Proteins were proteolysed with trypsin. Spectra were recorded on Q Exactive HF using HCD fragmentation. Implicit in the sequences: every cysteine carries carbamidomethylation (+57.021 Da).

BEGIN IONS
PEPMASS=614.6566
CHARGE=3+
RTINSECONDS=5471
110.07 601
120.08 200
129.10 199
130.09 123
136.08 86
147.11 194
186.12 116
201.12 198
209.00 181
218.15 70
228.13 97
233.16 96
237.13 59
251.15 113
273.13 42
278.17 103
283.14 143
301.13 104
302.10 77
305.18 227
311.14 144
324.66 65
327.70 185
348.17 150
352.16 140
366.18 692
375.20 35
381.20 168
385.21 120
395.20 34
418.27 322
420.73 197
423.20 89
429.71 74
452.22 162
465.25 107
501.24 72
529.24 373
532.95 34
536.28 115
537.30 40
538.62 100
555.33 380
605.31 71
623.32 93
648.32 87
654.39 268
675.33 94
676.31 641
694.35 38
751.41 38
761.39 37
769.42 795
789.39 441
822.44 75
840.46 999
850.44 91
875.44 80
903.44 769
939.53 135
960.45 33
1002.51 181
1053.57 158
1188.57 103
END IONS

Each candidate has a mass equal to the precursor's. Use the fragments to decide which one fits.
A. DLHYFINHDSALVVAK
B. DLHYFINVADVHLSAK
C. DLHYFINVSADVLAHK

DLHYFINVADVHLSAK (B). Matched b and y ions: 11 for A, 23 for B and 13 for C.

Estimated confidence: 99%
Ion assignments: 110.07 is H immonium; 120.08 is F immonium; 129.10 is y1-18; 130.09 is y1-17; 136.08 is Y immonium; 147.11 is y1; 201.12 is a2; 218.15 is y2; 228.13 is IN internal; 237.13 is VH internal; 251.15 is LH internal; 273.13 is HY-28 internal; 278.17 is y5(2+); 283.14 is YF-28 internal; 301.13 is HY internal; 305.18 is y3; 311.14 is YF internal; 327.70 is y6(2+); 348.17 is b3-18; 352.16 is DVH internal; 366.18 is b3; 375.20 is FIN internal; 385.21 is y7(2+); 395.20 is b6(2+); 418.27 is y4; 420.73 is y8(2+); 423.20 is ADVH internal; 452.22 is b7(2+); 465.25 is DVHL internal; 501.24 is a4; 529.24 is b4; 538.62 is y14(3+); 555.33 is y5; 648.32 is a5; 654.39 is y6; 676.31 is b5; 751.41 is y7-18; 761.39 is a6; 769.42 is y7; 789.39 is b6; 822.44 is y8-18; 840.46 is y8; 875.44 is a7; 903.44 is b7; 939.53 is y9; 1002.51 is b8; 1053.57 is y10; 1188.57 is b10